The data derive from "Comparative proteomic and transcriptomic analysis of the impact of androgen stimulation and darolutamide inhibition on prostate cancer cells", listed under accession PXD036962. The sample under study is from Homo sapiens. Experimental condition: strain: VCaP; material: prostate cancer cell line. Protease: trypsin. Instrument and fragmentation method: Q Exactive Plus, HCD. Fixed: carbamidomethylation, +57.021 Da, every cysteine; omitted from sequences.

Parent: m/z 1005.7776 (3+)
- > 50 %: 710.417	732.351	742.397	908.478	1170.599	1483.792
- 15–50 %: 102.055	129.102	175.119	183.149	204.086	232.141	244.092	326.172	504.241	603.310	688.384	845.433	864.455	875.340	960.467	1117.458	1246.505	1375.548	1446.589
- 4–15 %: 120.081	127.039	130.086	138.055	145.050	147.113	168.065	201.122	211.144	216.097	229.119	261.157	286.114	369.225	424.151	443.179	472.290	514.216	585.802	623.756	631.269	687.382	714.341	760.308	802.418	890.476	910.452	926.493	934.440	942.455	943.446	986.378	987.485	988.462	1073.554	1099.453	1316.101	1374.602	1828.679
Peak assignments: {"147.113": "y1 +K", "261.157": "y2 +N", "504.241": "y4 +DQ", "603.310": "y5 +V", "732.351": "y6 +E", "845.433": "y7 +I", "960.467": "y8 +D", "1073.554": "y9 +I", "1170.599": "y10 +P", "585.802": "y10^2+", "631.269": "b5", "760.308": "b6 +E", "875.340": "b7 +D", "1117.458": "b9 +EL", "1246.505": "b10 +E", "623.756": "b10^2+", "1375.548": "b11 +E", "1446.589": "b12 +A", "129.102": "y1-H2O", "130.086": "y1-NH3", "714.341": "y6-H2O", "942.455": "y8-H2O", "943.446": "y8-NH3", "986.378": "b8-H2O", "1099.453": "b9-H2O", "102.055": "a1", "183.149": "int PI-CO", "201.122": "int ID-CO", "211.144": "int PI", "216.097": "int DQ-CO", "229.119": "int ID", "244.092": "int DQ", "286.114": "int NGN", "326.172": "int PID"}
Proposed sequence: EREESEDELEEANGNNPIDIEVDQNK - confident, 99%
Mods: none
Monoisotopic mass: 3014.3225 Da
Share of listed intensity explained: 50%
Bond coverage: 16 of 25
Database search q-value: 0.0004
Protein's organism: Homo sapiens
Precursor neutral mass: 3014.311 Da